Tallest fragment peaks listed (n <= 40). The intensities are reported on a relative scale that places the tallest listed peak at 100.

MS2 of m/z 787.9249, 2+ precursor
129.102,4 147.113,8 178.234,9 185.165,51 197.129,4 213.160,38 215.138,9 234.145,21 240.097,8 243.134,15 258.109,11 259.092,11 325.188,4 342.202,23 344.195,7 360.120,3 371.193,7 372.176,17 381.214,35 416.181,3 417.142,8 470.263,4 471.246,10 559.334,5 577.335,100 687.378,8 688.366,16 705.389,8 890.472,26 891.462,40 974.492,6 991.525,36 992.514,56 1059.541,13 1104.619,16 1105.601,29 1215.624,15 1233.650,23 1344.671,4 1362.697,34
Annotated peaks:
m/z 147.11: y1
m/z 234.15: y2
m/z 381.21: y3
m/z 577.34: y5
m/z 705.39: y6
m/z 890.47: y8
m/z 991.53: y9
m/z 1233.65: y11
m/z 1362.70: y12
m/z 213.16: b2
m/z 342.20: b3
m/z 471.25: b4
m/z 129.10: y1-H2O
m/z 687.38: y6-H2O
m/z 688.37: y6-NH3
m/z 974.49: y9-NH3
m/z 1344.67: y12-H2O
m/z 185.17: a2
m/z 197.13: PV internal
m/z 215.14: LT internal
m/z 243.13: LE internal
m/z 259.09: EQ[+0.9840] internal
m/z 325.19: QPV internal
m/z 344.20: PVF internal
m/z 372.18: LEQ[+0.9840] internal
Interpretation: VLEQ[+0.9840]LTGQQPVFSK 65%; VLEQLTGQ[+0.9840]QPVFSK 30%
The fragments leave the site open.
Observed mass: 1573.835 Da

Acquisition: The study's record names Spodoptera frugiperda and Trichoplusia ni. Sample conditions: strain: High Five; material: cells; extract: tryptic peptides, high pH reversed-phase prefractionated; method: MaxQuant Andromeda peak list, HCD FTMS. The peptides result from digestion with trypsin. Fragment peaks have been charge-reduced to 1+ wherever their charge could be determined.